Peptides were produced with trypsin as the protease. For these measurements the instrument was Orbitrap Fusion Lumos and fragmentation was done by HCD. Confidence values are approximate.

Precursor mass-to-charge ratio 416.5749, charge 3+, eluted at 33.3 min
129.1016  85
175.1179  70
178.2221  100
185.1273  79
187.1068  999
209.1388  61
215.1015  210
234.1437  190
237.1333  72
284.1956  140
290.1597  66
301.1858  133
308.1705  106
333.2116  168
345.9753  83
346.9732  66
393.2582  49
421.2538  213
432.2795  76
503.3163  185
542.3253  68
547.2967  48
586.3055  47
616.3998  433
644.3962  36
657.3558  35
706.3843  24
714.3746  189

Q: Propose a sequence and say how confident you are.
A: HVALLGDLQGPK
Est. probability: 99%
Competing matches: n/a

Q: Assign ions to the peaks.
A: b(4) at 421.2538 | y(7) at 714.3746 | int VAL at 284.1956 | y(3) at 301.1858 | b(3) at 308.1705 | y(1)-18 at 129.1016 | b(2) at 237.1333 | y(5) at 542.3253 | b(3)-18 at 290.1597 | a(2) at 209.1388 | a(4) at 393.2582 | y(6) at 657.3558 | b(7) at 706.3843
Probable second peptide in the scan: DVLAVVSK/2 at m/z 415.75, with b(2) at 215.1015 | y(2) at 234.1437 | y(3) at 333.2116 | y(4) at 432.2795 | y(5) at 503.3163 | y(6) at 616.3998